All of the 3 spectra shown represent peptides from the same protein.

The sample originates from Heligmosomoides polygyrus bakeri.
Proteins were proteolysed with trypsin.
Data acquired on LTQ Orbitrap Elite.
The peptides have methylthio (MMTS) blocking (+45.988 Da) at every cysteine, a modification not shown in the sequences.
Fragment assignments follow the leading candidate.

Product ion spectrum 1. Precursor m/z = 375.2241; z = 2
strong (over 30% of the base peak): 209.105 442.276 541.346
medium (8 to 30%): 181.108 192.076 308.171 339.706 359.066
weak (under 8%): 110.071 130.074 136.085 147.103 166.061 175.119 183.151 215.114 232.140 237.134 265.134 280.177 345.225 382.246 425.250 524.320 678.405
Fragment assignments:
442.276: y4
209.105: b2
541.346: y5
308.171: b3
339.706: y6++
181.108: a2
237.134: int. HV
425.250: y4-NH3
175.119: y1
110.071: Imm-H
524.320: y5-NH3
280.177: a3
345.225: y3
678.405: y6
232.140: y2
215.114: y2-NH3
Candidates, best first:
1. AHVPLGR (very high)

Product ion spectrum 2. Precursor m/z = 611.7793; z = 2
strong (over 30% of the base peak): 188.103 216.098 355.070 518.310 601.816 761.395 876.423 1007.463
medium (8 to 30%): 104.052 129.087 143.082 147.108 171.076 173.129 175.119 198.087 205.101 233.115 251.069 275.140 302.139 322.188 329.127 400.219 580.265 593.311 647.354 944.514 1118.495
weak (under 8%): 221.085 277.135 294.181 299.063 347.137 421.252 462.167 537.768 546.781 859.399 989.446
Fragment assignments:
876.423: y7
1007.463: y8
518.310: y4
216.098: b2
188.103: a2
761.395: y6
647.354: y5
198.087: b2-H2O
175.119: y1
322.188: y2
104.052: Imm-M
329.127: b3-H2O
859.399: y7-NH3
347.137: b3
989.446: y8-H2O
421.252: y3
462.167: b4
Candidates, best first:
1. NTMDNEPVFR (very high)

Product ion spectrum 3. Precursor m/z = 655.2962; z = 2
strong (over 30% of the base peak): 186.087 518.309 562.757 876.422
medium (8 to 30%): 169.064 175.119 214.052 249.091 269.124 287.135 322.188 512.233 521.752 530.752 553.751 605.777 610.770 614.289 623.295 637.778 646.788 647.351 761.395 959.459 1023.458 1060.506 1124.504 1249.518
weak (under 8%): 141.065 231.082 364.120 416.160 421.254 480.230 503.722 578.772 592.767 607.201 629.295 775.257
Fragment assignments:
518.309: y4
876.422: y7
562.757: y9++
186.087: b2
761.395: y6
322.188: y2
1023.458: y8
647.351: y5
175.119: y1
610.770: y10-H2O++
553.751: y9-H2O++
287.135: b3
1124.504: y9
646.788: p-NH3++
512.233: y8++
959.459: y8-CH4SO
249.091: int. TM(ox)
169.064: b2-NH3
269.124: b3-H2O
623.295: p-CH4SO++
1060.506: y9-CH4SO
231.082: int. TM(ox)-H2O
421.254: y3
364.120: int. TM(ox)D
775.257: b7-NH3
416.160: b4-H2O
480.230: y8-CH4SO++
503.722: y8-NH3++
Candidates, best first:
1. ANTM(ox)DNEPVFR (very high)

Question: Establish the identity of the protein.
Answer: GLOBIN domain-containing protein (HPBE_LOCUS23787, A0A183GM68).

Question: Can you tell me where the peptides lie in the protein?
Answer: AHVPLGR (13-19), ANTMDNEPVFR (75-85), NTMDNEPVFR (76-85).

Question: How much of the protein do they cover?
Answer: The covered part amounts to 18 of 153 residues (12%).